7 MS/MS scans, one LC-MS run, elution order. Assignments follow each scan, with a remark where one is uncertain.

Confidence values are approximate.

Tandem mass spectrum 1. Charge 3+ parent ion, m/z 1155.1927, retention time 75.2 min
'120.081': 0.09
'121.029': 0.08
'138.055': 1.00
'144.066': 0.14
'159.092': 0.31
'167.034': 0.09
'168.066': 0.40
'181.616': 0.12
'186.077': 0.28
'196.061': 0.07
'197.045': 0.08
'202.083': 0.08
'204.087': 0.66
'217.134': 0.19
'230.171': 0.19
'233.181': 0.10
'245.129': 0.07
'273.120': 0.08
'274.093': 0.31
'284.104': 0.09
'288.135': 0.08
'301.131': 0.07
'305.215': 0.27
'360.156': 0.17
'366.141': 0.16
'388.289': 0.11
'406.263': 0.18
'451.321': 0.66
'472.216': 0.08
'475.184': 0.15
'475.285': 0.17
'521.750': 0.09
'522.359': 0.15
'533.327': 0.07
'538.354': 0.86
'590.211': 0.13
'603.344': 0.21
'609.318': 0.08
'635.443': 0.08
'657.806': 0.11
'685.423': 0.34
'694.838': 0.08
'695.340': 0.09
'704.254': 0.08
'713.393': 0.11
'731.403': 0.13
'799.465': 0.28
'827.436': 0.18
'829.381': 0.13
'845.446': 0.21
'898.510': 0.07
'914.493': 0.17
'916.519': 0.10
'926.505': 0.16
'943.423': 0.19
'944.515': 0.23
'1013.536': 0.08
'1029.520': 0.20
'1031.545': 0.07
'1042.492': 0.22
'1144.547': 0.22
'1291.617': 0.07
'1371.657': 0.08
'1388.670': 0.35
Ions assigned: y1 +K[TMTpro] 451.321 | y2 +S 538.354 | y3 +F 685.423 | y4 +N 799.465 | y5 +D 914.493 | y6 +D 1029.520 | y7 +D 1144.547 | y8 +F 1291.617 | y9 +P 1388.670 | y9++ 694.838 | b1 +[TMTpro]-T 406.263 | b4 +S[Phospho]QQ 829.381 | b5 +N 943.423 | b6 +V 1042.492 | b2-H3PO4 475.285 | b3-H3PO4 603.344 | b4-H3PO4 731.403 | b5-H3PO4 845.446 | b6-H3PO4 944.515 | b7-H3PO4 1031.545 | internal SN 202.083 | internal PF-CO 217.134 | internal PF 245.129 | internal SNA 273.120 | internal TW 288.135 | internal WN 301.131 | internal PFD 360.156 | internal PFDD 475.184 | internal PFDDD 590.211 | internal PFDDDN 704.254 | immonium F 120.081 | immonium W 159.092 | cleaved tag 305.215 | y9++ 13C 695.340
Possible identities:
1. [TMTpro]-TS[Phospho]QQNVSNASEGSTWNPFDDDNFSK[TMTpro], near certain
Mods: a TMTpro tag on the N-terminus, phosphorylation on S2 and a TMTpro tag on K25; Monoisotopic mass: 3462.5498 Da; Mass error: +1.9 ppm; Protein match: AP2-associated protein kinase 1 (Aak1, Q3UHJ0); Protein positions: 679-703; Measured neutral mass: 3462.556 Da

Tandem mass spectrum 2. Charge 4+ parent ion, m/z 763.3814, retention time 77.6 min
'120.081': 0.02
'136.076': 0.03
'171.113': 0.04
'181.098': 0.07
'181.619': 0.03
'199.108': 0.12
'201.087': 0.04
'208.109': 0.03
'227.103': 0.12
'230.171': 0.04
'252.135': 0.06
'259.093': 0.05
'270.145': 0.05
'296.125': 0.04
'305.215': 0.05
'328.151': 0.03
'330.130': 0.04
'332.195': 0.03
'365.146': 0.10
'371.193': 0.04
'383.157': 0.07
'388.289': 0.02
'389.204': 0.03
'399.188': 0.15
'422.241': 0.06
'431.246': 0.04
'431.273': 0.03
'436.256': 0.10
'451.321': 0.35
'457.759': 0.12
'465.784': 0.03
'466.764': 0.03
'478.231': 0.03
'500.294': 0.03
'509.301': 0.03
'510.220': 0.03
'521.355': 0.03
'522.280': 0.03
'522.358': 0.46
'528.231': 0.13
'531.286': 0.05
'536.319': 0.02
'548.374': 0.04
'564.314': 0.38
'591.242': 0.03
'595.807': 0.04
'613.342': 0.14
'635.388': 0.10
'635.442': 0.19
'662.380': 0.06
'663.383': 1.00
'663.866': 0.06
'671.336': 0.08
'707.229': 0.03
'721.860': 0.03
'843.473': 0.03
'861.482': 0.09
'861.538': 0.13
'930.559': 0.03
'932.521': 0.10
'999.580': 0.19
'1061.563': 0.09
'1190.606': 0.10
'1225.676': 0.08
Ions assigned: y1 +K[TMTpro] 451.321 | y2 +A 522.358 | y3 +L 635.442 | y5 +PE 861.538 | y5++ 431.273 | y9++ 671.336 | y10++ +T 721.860 | b1 +[TMTpro]-M 436.256 | b2 +Q 564.314 | b3 +V 663.383 | b5 +PT 861.482 | b6 +A 932.521 | b7 +E 1061.563 | b8 +E 1190.606 | y6-H3PO4 930.559 | y6-H3PO4++ 465.784 | y7-H3PO4++ 509.301 | b5-H2O 843.473 | a2 536.319 | a3 635.388 | internal PT-CO 171.113 | internal PT-H2O 181.098 | internal PT 199.108 | internal AE 201.087 | internal PE 227.103 | internal PTA-H2O 252.135 | internal EE 259.093 | internal PTA 270.145 | internal TPE 328.151 | internal AEE 330.130 | internal SSLT 389.204 | internal PTAE 399.188 | internal PTAEE 528.231 | internal PESS[Phospho]PE 707.229 | cleaved tag 305.215
Possible identities:
1. [TMTpro]-MQVPTAEEMSSLTPESS[Phospho]PELAK[TMTpro], near certain
Mods: a TMTpro tag on the N-terminus, phosphorylation on S17 and a TMTpro tag on K22; Monoisotopic mass: 3049.4886 Da; Mass error: +2.6 ppm; Protein match: Serine/threonine-protein kinase BRSK1 (Brsk1, Q5RJI5); Protein positions: 571-592; Measured neutral mass: 3049.496 Da

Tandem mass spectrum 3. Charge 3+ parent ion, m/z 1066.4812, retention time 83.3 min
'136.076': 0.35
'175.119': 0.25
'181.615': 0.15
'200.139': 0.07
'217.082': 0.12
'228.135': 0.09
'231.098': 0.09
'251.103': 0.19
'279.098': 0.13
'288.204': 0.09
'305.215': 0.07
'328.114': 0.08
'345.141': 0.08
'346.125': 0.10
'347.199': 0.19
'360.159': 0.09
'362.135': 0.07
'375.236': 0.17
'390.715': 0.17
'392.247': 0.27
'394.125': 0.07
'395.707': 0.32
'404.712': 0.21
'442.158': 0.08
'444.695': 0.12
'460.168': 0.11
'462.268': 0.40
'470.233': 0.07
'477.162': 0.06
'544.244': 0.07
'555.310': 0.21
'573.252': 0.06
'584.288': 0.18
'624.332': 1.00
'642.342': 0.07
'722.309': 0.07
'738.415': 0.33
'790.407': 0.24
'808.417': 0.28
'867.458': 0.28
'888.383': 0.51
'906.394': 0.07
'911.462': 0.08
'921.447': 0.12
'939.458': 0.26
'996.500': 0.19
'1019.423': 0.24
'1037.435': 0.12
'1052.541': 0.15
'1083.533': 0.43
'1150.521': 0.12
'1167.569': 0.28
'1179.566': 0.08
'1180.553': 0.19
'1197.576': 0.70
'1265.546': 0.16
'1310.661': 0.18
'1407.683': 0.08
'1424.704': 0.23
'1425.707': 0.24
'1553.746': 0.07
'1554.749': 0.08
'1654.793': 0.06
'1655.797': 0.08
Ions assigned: y1 +R 175.119 | y2 +L 288.204 | y3 +S 375.236 | y4 +S 462.268 | y6 +IY 738.415 | y7 +E 867.458 | y8 +E 996.500 | y9 +S 1083.533 | y10 +N 1197.576 | y11 +L 1310.661 | y12 +N 1424.704 | y13 +E 1553.746 | y14 +T 1654.793 | b1 +[TMTpro]-S 392.247 | b2 +Y 555.310 | b3 +S[Phospho] 722.309 | b5 +PS 906.394 | b6 +M 1037.435 | b7 +L 1150.521 | b8 +D 1265.546 | y10-H2O 1179.566 | y10-NH3 1180.553 | y12-NH3 1407.683 | b3-H3PO4 624.332 | b5-H3PO4 808.417 | b5-H2O 888.383 | b6-H3PO4 939.458 | b6-H2O 1019.423 | b7-H3PO4 1052.541 | b8-H3PO4 1167.569 | internal NL-CO 200.139 | internal DT 217.082 | internal NL 228.135 | internal TE 231.098 | internal YS 251.103 | internal DY 279.098 | internal DTE-H2O 328.114 | internal TEN 345.141 | internal DTE 346.125 | internal MLD 360.159 | internal DYD 394.125 | internal DTEN 460.168 | internal PSMLD 544.244 | immonium Y 136.076 | cleaved tag 305.215 | y12 13C 1425.707 | y13 13C 1554.749 | y14 13C 1655.797
Possible identities:
1. [TMTpro]-SYS[Phospho]PSMLDYDTENLNSEEIYSSLR, near certain
Mods: a TMTpro tag on the N-terminus and phosphorylation on S3; Monoisotopic mass: 3196.4120 Da; Mass error: +3.1 ppm; Protein match: CLIP-associating protein 1 (Clasp1, Q80TV8); Protein positions: 1157-1180; Measured neutral mass: 3196.422 Da

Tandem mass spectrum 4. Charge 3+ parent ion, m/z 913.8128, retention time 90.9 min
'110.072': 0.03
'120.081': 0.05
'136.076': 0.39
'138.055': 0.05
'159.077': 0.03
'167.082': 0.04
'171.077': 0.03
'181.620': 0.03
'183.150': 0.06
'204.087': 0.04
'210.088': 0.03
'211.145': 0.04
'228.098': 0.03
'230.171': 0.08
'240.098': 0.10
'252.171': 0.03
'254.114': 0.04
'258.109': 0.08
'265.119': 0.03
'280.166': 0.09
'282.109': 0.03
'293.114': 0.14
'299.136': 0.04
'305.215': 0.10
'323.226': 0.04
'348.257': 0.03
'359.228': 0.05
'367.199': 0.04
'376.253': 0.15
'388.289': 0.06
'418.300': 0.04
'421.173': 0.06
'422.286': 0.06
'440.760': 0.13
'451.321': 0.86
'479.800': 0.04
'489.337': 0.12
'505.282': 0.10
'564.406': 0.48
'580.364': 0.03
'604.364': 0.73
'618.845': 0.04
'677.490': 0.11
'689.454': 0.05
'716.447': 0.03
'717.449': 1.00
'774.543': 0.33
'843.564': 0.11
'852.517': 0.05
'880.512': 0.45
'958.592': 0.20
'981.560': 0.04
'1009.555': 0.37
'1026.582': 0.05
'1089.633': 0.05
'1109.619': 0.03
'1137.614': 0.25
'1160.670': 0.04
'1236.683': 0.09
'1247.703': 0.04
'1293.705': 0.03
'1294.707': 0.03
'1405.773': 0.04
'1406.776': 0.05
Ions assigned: y1 +K[TMTpro] 451.321 | y2 +L 564.406 | y3 +L 677.490 | y4 +P 774.543 | b1 +[TMTpro]-A 376.253 | b2 +I 489.337 | b3 +D 604.364 | b4 +I 717.449 | b5 +Y 880.512 | b6 +E 1009.555 | b7 +Q 1137.614 | b8 +V 1236.683 | b9 +G 1293.705 | y5-H3PO4 843.564 | y5-H3PO4++ 422.286 | y6-H3PO4 958.592 | y6-H3PO4++ 479.800 | y7-H3PO4 1089.633 | y8-H3PO4 1160.670 | y9-H3PO4 1247.703 | y11-H3PO4 1405.773 | a1 348.257 | a4 689.454 | a5 852.517 | a6 981.560 | a7 1109.619 | internal GT 159.077 | internal PL-CO 183.150 | internal PL 211.145 | internal EQ-H2O 240.098 | internal EQ 258.109 | internal YE-CO 265.119 | internal YE 293.114 | internal YEQ 421.173 | immonium Y 136.076 | cleaved tag 305.215 | b9 13C 1294.707 | y11-H3PO4 13C 1406.776
Possible identities:
1. [TMTpro]-AIDIYEQVGTSAMDS[Phospho]PLLK[TMTpro], near certain
Mods: a TMTpro tag on the N-terminus, phosphorylation on S15 and a TMTpro tag on K19; Monoisotopic mass: 2738.4099 Da; Mass error: +2.4 ppm; Protein match: Alpha-soluble NSF attachment protein (Napa, Q9DB05); Protein positions: 181-199; Measured neutral mass: 2738.417 Da

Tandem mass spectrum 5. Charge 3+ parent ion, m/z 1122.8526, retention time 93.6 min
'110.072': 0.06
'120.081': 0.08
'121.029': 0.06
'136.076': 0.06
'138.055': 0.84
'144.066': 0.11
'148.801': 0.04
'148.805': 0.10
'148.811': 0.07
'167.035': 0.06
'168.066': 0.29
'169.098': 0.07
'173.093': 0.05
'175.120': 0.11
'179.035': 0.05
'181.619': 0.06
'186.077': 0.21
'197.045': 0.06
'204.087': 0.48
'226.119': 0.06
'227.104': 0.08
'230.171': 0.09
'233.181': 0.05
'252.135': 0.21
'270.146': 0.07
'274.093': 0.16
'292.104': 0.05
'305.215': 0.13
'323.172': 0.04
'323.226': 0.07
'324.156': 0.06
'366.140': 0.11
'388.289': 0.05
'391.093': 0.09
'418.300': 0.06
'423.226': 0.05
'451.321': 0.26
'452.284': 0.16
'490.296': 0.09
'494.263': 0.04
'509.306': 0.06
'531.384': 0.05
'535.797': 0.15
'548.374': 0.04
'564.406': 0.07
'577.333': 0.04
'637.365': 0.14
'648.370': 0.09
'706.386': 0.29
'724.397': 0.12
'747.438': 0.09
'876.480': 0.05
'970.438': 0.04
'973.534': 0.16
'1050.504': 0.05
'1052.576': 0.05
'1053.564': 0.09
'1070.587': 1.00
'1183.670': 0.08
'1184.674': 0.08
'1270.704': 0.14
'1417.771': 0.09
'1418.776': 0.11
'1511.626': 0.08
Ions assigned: y1 +R 175.120 | y5 577.333 | y6 +A 648.370 | y7 +V 747.438 | y8 +E 876.480 | y9 +P 973.534 | y10 +P 1070.587 | y10++ 535.797 | y11 +L 1183.670 | y12 +S 1270.704 | y13 +F 1417.771 | b1 +[TMTpro]-F 452.284 | b2 +G 509.306 | b3 +Q 637.365 | b4 +S 724.397 | y10-H2O 1052.576 | y10-NH3 1053.564 | b4-H2O 706.386 | b6-H2O 970.438 | b7-H3PO4 1050.504 | b11-H3PO4 1511.626 | internal PAT-H2O 252.135 | internal PAT 270.146 | internal PPE 324.156 | internal C[Carbamidomethyl]DD 391.093 | internal PPEV 423.226 | internal PPEVA 494.263 | immonium F 120.081 | cleaved tag 305.215 | y11 13C 1184.674 | y13 13C 1418.776
Possible identities:
1. [TMTpro]-FGQSPS[Phospho]C[Carbamidomethyl]AC[Carbamidomethyl]DDPATAFSLPPEVATSTLR, toss-up
2. [TMTpro]-FGQS[Phospho]PSC[Carbamidomethyl]AC[Carbamidomethyl]DDPATAFSLPPEVATSTLR, long shot
Protein match: XK-related protein 4 (Xkr4, Q5GH67); Protein positions: 517-544; Measured neutral mass: 3365.536 Da

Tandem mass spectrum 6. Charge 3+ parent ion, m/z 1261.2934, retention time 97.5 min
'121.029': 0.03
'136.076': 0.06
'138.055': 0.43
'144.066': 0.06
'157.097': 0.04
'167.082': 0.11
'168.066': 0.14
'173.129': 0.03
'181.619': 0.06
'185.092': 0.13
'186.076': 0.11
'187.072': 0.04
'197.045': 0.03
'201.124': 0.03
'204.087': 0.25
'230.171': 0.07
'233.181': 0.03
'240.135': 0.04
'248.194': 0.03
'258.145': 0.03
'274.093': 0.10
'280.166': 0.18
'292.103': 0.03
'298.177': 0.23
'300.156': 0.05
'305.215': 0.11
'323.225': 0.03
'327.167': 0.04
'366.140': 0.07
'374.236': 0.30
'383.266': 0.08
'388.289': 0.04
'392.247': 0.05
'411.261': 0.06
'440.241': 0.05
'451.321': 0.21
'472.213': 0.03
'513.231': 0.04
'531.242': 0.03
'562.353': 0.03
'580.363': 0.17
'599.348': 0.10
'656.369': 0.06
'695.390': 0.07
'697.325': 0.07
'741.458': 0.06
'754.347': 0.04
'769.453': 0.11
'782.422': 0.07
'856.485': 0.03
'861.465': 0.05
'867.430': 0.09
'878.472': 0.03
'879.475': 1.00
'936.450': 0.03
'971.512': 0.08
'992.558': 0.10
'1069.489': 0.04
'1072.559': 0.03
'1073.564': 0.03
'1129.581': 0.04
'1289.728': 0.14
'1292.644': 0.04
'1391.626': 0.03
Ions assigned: y1 +K[TMTpro] 451.321 | y2 +E 580.363 | y3 +D 695.390 | y4 +S 782.422 | y5 +P 879.475 | y5++ 440.241 | y6 +I 992.558 | y9 +PSL 1289.728 | b1 +[TMTpro]-S[Phospho] 472.213 | b3 +PQ 697.325 | b4 +G 754.347 | b5 +L 867.430 | b7 +SD 1069.489 | y2-H2O 562.353 | y5-H2O 861.465 | b3-H3PO4 599.348 | b4-H3PO4 656.369 | b5-H3PO4 769.453 | b6-H3PO4 856.485 | b6-H2O 936.450 | b7-H3PO4 971.512 | b8-H3PO4 1072.559 | b9-H3PO4 1129.581 | b10-H3PO4 1292.644 | internal PS-CO 157.097 | internal PS-H2O 167.082 | internal LS-CO 173.129 | internal PS 185.092 | internal GE 187.072 | internal LS 201.124 | internal GLS-H2O 240.135 | internal GLS 258.145 | internal IPS-H2O 280.166 | internal IPS 298.177 | internal LGE 300.156 | internal IPSL 411.261 | immonium Y 136.076 | cleaved tag 305.215 | b8-H3PO4 13C 1073.564
Possible identities:
1. [TMTpro]-S[Phospho]PQGLSDTGYSSDGISGSLGEIPSLIPSDEK[TMTpro], near certain
Mods: a TMTpro tag on the N-terminus, phosphorylation on S1 and a TMTpro tag on K31; Monoisotopic mass: 3780.8480 Da; Mass error: +2.7 ppm; Protein match: Protein piccolo (Pclo, Q9QYX7); Protein positions: 1292-1322; Measured neutral mass: 3780.858 Da

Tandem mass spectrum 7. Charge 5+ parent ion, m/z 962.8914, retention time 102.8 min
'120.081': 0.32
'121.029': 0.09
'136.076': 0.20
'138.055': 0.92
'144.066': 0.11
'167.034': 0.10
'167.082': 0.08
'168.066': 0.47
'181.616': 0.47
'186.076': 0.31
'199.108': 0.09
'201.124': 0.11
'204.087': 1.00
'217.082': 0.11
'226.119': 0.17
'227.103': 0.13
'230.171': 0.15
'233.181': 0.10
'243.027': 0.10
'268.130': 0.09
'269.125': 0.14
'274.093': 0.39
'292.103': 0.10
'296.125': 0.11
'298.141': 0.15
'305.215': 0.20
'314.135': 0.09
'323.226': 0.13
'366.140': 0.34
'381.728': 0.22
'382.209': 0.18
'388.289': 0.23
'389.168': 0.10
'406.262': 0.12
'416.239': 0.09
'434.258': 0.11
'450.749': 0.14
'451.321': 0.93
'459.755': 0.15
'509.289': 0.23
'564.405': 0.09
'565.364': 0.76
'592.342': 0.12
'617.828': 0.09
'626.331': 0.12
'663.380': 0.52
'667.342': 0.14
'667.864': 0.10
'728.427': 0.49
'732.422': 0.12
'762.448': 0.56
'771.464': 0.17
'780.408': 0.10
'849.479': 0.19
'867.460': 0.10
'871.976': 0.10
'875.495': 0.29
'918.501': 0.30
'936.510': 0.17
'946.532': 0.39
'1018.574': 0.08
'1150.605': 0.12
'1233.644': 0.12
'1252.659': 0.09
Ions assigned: y1 +K[TMTpro] 451.321 | y2 +N 565.364 | y3 +Y 728.427 | y4 +F 875.495 | y5 +A 946.532 | b1 +[TMTpro]-T 406.262 | b2 +W 592.342 | b3 +A 663.380 | b4 +V 762.448 | b5 +S 849.479 | b6 +S 936.510 | b8 +VD 1150.605 | b6-H2O 918.501 | b9-H2O 1233.644 | internal PGN 269.125 | internal PES-H2O 296.125 | internal PES 314.135 | internal PGNL 382.209 | internal SSVD 389.168 | immonium F 120.081 | immonium Y 136.076 | cleaved tag 305.215
Possible identities:
1. [TMTpro]-TWAVSSVDTVLS[Phospho]PTSPGNLPQPESFSPPSSISNIAFYNK[TMTpro], toss-up
2. [TMTpro]-TWAVSSVDTVLSPTS[Phospho]PGNLPQPESFSPPSSISNIAFYNK[TMTpro], long shot
Measured neutral mass: 4809.421 Da

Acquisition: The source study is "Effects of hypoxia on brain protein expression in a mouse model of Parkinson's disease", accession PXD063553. In terms of species, the sample is from Mus musculus. Experimental condition: strain: C57BL/6J; material: substantia nigra; extract: phosphopeptide enrichment (Fe-NTA); method: TMTpro multiplex, Orbitrap LC-MS/MS; mixed conditions: alpha-synuclein monomer or preformed fibril injection, normoxia (21% oxygen) or hypoxia (11% oxygen). Digest: trypsin. Method used for fragmentation: HCD.